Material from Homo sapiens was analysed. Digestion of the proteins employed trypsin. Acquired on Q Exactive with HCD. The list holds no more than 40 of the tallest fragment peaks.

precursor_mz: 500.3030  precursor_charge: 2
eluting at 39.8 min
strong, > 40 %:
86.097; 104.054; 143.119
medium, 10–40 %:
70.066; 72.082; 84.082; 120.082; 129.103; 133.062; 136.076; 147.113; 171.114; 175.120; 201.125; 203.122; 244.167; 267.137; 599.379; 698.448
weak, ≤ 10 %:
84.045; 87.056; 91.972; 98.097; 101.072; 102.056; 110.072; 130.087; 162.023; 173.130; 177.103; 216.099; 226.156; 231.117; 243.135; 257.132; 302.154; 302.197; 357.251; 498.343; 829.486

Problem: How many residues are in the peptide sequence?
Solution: The peptide is 9 residues long.

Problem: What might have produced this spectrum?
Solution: GLMVLELPK
Confidence: very strong, 99%

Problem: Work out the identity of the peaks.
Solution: 70.066: Imm-P, 72.082: Imm-V, 84.045: Imm-E-H2O, 84.082: Imm-K-NH3, 86.097: Imm-L/I, 102.056: Imm-E, 104.054: Imm-M, 129.103: y_1-H2O, 130.087: y_1-NH3, 143.119: a_2, 147.113: y_1, 171.114: b_2, 203.122: internal MV-CO, 226.156: y_2-H2O, 231.117: internal MV, 243.135: internal LE, 244.167: y_2, 302.154: b_3, 357.251: y_3, 599.379: y_5, 698.448: y_6, 829.486: y_7

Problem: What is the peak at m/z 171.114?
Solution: Peak m/z 171.114 -> b_2: the first 2 residues (GL), charge 1+.

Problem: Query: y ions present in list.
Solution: y1, y2, y3, y5, y6 and y7.

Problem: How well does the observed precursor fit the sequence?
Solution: The m/z calculates to 500.2990, so the error is +8.0 ppm.